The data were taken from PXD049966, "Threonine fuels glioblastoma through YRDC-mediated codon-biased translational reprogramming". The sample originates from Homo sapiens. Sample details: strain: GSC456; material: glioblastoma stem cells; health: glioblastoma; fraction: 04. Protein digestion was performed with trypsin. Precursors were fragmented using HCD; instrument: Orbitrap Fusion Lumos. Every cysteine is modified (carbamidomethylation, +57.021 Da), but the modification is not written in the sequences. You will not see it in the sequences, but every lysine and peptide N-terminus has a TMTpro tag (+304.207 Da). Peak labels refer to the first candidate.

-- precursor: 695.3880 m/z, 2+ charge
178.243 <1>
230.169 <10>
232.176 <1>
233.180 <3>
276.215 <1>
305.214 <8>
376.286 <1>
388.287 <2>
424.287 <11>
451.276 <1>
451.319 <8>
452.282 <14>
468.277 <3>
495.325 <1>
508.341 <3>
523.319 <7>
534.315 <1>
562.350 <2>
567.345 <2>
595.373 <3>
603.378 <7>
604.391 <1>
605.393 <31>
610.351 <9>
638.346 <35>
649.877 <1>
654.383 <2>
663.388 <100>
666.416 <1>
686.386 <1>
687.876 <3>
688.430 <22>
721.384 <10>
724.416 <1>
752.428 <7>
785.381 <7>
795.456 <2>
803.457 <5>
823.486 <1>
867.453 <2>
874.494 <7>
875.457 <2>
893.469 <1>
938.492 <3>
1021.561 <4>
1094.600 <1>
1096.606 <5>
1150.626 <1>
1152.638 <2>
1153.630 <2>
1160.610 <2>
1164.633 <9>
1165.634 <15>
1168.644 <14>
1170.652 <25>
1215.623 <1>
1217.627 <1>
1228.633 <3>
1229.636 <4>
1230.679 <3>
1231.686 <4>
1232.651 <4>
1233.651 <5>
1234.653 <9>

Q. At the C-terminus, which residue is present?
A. Lysine, K.

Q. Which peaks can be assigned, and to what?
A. 663.388 is precursor-CH4SO 2+, 638.346 is b3, 605.393 is y3, 688.430 is y4-CH4SO, 452.282 is b1, 424.287 is a1, 721.384 is b4-CH4SO, 610.351 is a3, 305.214 is intact tag, 451.319 is y1, 523.319 is b2, 874.494 is y6-CH4SO, 785.381 is b4, 752.428 is y4, 803.457 is y5-CH4SO, 938.492 is y6, 508.341 is y2, 867.453 is y5, 875.457 is b6-CH4SO, 686.386 is precursor-H2O 2+, 495.325 is a2

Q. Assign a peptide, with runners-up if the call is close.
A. FADM(ox)PGK
Match probability: 0.99

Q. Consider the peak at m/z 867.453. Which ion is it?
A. m/z 867.453 is due to y5, that is, the last 5 residues (DMPGK), charge 1+.

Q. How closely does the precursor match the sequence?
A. The theoretical m/z is 695.3882, which gives an error of -0.3 ppm.

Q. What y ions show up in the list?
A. y1, y2, y3, y4, y5 and y6.

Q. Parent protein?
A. WW domain-binding protein 11 (WBP11, Q9Y2W2), residues 310 to 316.